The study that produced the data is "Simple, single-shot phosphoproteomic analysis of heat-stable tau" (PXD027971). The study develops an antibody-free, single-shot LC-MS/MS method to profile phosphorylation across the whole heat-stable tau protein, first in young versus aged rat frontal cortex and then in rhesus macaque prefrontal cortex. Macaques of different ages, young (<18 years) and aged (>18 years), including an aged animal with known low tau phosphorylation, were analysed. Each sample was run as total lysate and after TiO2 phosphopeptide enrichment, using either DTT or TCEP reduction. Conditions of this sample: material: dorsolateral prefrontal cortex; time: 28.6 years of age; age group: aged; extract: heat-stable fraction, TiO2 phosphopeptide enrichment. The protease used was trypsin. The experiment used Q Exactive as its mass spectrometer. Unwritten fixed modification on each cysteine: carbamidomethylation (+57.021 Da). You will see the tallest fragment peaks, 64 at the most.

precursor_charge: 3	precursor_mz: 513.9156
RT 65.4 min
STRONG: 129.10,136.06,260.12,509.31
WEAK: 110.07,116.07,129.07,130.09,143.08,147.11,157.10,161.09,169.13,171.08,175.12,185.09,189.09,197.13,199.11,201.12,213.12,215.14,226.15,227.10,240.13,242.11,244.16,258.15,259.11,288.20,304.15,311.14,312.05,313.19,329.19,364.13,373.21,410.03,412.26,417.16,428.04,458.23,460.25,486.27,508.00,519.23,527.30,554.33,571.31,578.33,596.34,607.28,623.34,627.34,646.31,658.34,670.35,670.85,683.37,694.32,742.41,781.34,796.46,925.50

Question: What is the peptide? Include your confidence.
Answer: TSAEKELSSPVS(+79.97)PK, 0.99

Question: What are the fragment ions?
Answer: 129.10 y1-H2O, 509.31 y5-H3PO4, 161.09 a2, 147.11 y1, 607.28 y5, 244.16 y2, 189.09 b2, 683.37 y7-H3PO4, 157.10 y3-H3PO4(2+), 130.09 y1-NH3, 596.34 y6-H3PO4, 304.15 y5(2+), 781.34 y7, 925.50 y9-H3PO4, 670.85 y13-H3PO4(2+), 412.26 y4-H3PO4, 796.46 y8-H3PO4, 171.08 b2-H2O, 627.34 y12-H3PO4(2+), 527.30 y10-H3PO4(2+), 364.13 internal-PVS(+79.97), 226.15 y2-H2O, 313.19 y3-H3PO4, 646.31 b6, 694.32 y6, 458.23 b9-H2O(2+), 242.11 b3-H2O

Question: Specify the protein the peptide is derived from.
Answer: Microtubule associated protein 1A (MAP1A, F6VXP6, Macaca mulatta), residues 2198 to 2211; it is shared, with other genes numbering 1.

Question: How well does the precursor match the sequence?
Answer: Expected m/z 513.9149; deviation +1.3 ppm.